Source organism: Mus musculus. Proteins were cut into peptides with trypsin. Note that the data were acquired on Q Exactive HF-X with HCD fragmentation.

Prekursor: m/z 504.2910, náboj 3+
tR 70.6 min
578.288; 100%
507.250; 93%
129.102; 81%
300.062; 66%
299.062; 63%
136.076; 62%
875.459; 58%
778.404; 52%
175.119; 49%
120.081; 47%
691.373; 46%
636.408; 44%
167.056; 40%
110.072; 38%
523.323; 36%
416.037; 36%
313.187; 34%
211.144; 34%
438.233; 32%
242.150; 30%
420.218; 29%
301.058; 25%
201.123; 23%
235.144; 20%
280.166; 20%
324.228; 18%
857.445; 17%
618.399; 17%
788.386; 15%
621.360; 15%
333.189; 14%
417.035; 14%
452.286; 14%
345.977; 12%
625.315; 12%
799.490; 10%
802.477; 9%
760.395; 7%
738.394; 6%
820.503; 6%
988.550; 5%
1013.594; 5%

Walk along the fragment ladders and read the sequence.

The precursor ion at m/z 504.2910 carries charge 3+, so its neutral mass is 1509.851 Da.

With water plus a proton (19.018) as the starting point, the y ladder from the C-terminus reads:
y1 175.119: +156.101 = R
y3 333.189: +158.070 = a mass that would fit A + S, or G + T
y4 420.218: +87.029 = S
y5 507.250: +87.032 = S
y6 578.288: +71.038 = A
y7 691.373: +113.085 = L/I
y8 778.404: +87.031 = S
y9 875.459: +97.055 = P
y10 988.550: +113.091 = L/I
End of the y ladder to MH+: 522.31 = residues not identified by this step

b series, reading in from the N-terminus, initial value a proton (1.007):
b2 242.150: +241.143 = a mass that would fit L/I + Q
b3 313.187: +71.037 = A
b5 523.323: +210.136 = a mass that would fit L/I + P
b6 636.408: +113.085 = L/I

What the steps support is (241.143 Da)A(210.136 Da)LPSLASS(158.070 Da)R; they leave the rest open. Read L as L or I.

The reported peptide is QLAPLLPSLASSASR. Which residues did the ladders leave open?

Gap 241.143 -> QL (241.143)
Gap 210.136 -> PL (210.137)
Gap 158.070 -> AS (158.069)
Total: 1509.851 Da calculated, 1509.851 Da from the precursor.

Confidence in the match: 0.99
Explained peaks: y1 (175.119), int(SL) (201.123), int(PL) (211.144), b2 (242.150), b3 (313.187), int(PLL) (324.228), y3 (333.189), y4 (420.218), y9 2+ (438.233), y5 (507.250), b5 (523.323), y6 (578.288), b6-H2O (618.399), b6 (636.408), y7 (691.373), y8-H2O (760.395), y8 (778.404), b8-H2O (802.477), y9-H2O (857.445), y9 (875.459), y10 (988.550)